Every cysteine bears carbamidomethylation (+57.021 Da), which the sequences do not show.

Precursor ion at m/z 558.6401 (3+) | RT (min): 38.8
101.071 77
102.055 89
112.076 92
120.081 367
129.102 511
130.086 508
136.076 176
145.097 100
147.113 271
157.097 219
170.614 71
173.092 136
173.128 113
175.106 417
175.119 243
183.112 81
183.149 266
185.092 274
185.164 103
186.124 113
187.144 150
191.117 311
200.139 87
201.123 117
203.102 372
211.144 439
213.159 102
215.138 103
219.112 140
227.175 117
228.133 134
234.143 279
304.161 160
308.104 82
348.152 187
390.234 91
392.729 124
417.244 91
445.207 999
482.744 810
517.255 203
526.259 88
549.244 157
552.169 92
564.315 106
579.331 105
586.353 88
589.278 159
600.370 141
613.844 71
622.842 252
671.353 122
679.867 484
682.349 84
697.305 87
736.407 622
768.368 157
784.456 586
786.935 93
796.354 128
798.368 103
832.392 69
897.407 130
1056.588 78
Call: TTLNSTSGKPSPLGVSK (confident, 99%)
Bond coverage: 11 of 16; Neutral mass: 1672.898 Da; Stretches of unproven order: T6-K9, P10-S11, P12-L13
Peaks accounted for:
736.407,y15 2+
784.456,y8
129.102,y1-H2O
130.086,y1-NH3
679.867,y14 2+
175.106,a2
203.102,b2
234.143,y2
185.092,b2-H2O
147.113,y1
622.842,y13 2+
517.255,b5
600.370,y6
392.729,y8 2+
671.353,b14 2+
579.331,y12 2+
786.935,y16 2+
390.234,y4
613.844,y13-H2O 2+

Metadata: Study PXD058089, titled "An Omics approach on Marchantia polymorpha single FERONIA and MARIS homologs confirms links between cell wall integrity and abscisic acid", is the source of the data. Source species: Marchantia polymorpha. The sample: run type: fraction series; material: thallus with rhizoids; pooled conditions: Tak-1, Tak-2, Mpfer-1, Mpmri-1; extract: strong cation exchange fractionation; fraction: SCX fraction 6. Digestion of the proteins employed trypsin. MS instrument: Q Exactive Plus | fragmentation: HCD.